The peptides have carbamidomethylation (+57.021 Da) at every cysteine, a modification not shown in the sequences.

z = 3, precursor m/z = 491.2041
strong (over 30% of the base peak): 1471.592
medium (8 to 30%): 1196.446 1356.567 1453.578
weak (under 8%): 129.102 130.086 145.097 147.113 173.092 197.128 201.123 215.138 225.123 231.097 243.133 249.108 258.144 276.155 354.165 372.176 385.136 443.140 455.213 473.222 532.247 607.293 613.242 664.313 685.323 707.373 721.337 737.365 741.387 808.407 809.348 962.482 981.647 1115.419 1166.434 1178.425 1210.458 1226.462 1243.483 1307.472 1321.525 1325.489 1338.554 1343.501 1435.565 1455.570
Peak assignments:
y1 +K: 147.113
y2 +E: 276.155
y3 +E[Cation:Ca]: 443.140
y9: 1115.419
y10 +Q: 1243.483
y11 +L: 1356.567
b6: 685.323
b10: 1196.446
b11 +E: 1325.489
y1-H2O: 129.102
y1-NH3: 130.086
y2-H2O: 258.144
y6-H2O²⁺: 385.136
y10-NH3: 1226.462
y10-H2O²⁺: 613.242
y11-H2O: 1338.554
b10-H2O: 1178.425
b11-H2O: 1307.472
a2: 201.123
parent: 1471.592
Best candidate: DLQGRDEQSEEK plus a calcium ion in place of two protons (+37.947 Da), site not determined
Conf.: 90%
Protein match: Myosin-9 (Myh9, Q8VDD5)
Location: 1572-1583
Taxon: Mus musculus

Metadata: The sample under study is from Mus musculus. The study identifies proteins interacting with the coinhibitory receptor PD-1 in primary mouse CD4+ effector T cells by affinity purification of endogenously Twin-Strep-tagged PD-1 followed by mass spectrometry. Cells from PD-1-OST knock-in mice and from wild-type control mice were left unstimulated or treated with pervanadate for 2, 5 or 15 min, in three independent biological replicates. The protease used was trypsin. Mass spectrometer: Orbitrap Fusion Lumos. The software merged each recognised isotope cluster into one peak at charge 1.